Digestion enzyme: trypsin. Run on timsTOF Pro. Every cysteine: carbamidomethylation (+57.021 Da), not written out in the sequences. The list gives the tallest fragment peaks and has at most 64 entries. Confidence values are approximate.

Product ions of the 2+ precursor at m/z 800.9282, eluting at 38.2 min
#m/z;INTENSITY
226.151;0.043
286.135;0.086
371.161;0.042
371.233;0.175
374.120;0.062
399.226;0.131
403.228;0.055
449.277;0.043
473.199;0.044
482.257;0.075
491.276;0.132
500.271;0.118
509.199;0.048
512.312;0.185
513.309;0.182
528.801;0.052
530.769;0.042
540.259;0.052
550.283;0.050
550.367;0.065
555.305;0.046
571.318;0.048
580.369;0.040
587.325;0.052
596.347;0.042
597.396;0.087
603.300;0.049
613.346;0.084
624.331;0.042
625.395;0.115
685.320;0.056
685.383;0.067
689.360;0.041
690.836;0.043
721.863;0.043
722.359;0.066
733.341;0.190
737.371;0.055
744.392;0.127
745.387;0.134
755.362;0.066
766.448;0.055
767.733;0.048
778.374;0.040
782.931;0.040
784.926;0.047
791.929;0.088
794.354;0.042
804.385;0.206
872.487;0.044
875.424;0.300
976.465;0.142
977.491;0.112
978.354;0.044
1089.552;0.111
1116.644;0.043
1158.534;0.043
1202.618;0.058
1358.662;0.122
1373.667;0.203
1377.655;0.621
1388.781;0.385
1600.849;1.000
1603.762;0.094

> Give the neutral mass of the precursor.
By the relation M = (m/z − 1.00728) × 2, M is 1599.842 Da.

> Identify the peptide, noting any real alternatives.
1) LLN(deam)GLLTAAGADSAGQK 0.95

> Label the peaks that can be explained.
399.226: b4 | 403.228: y4 | 512.312: b5 | 597.396: a6 | 625.395: b6 | 733.341: y8 | 744.392: y16 2+ | 791.929: precursor-H2O 2+ | 804.385: y9 | 875.424: y10 | 976.465: y11 | 1089.552: y12 | 1202.618: y13 | 1600.849: precursor

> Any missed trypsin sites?
No, none.

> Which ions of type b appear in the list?
b4, b5 and b6.

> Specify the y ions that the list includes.
y4, y8, y9, y10, y11, y12, y13 and y16.